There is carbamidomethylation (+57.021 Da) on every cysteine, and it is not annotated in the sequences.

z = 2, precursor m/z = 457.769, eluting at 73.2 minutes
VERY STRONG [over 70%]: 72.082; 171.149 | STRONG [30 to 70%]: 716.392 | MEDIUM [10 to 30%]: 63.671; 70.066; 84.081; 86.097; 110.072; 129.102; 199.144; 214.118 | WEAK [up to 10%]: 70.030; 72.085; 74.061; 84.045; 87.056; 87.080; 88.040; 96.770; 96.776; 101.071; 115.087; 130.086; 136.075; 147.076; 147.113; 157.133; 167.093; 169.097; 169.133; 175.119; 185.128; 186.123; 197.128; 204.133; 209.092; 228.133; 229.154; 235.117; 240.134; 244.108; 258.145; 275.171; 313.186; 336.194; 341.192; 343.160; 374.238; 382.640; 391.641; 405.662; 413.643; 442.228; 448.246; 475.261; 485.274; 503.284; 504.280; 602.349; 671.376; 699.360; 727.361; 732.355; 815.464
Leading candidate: VVNVEVQK
Estimated probability: 0.99
Molecular formula: C40H71N11O13
Calculated monoisotopic mass: 913.5233 Da
Cleavages seen: 7 of 7
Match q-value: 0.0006
Peak identities: 72.082 = immonium V, 84.045 = immonium E-H2O, 84.081 = immonium K-NH3, 87.056 = immonium N, 101.071 = immonium Q, 129.102 = y1-H2O, 130.086 = y1-NH3, 147.113 = y1, 171.149 = a2, 186.123 = int. VN-CO, 199.144 = b2, 214.118 = int. VN, 228.133 = int. VQ, 258.145 = y2-NH3, 275.171 = y2, 313.186 = b3, 343.160 = int. NVE, 374.238 = y3, 442.228 = int. VNVE, 485.274 = y4-H2O, 503.284 = y4, 602.349 = y5, 699.360 = y6-NH3, 716.392 = y6, 815.464 = y7

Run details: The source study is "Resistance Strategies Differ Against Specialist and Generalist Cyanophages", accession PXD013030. The sample: organism: Synechococcus; treatment: cyanophage infection. The protease here was trypsin. For these measurements the instrument was Q Exactive and fragmentation was done by HCD.